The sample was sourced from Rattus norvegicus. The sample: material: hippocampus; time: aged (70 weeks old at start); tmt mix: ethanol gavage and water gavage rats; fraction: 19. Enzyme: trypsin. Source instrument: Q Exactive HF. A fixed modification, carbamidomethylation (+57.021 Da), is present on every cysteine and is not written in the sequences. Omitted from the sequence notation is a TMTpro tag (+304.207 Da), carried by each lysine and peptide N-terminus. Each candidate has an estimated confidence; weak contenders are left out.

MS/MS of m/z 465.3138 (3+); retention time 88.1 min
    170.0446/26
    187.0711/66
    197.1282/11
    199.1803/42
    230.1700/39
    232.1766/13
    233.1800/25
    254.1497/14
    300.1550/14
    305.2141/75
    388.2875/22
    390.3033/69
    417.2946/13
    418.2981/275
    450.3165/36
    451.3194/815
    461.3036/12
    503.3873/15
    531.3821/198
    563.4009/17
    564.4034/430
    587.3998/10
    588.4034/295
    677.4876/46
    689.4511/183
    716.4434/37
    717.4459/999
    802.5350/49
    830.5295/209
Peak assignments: int GE (187.07), int IGE (300.16), whole tag (305.21), a1 (390.30), b1 (418.30), y1 (451.32), a2 (503.39), b2 (531.38), y2 (564.40), b3 (588.40), y3 (677.49), a4 (689.45), b4 (717.45), a5 (802.54), b5 (830.53)
Rank 1: IIGELLK 70% or LLGELLK 25%
I/L variants: identical fragment masses.
Precursor neutral mass: 1392.920 Da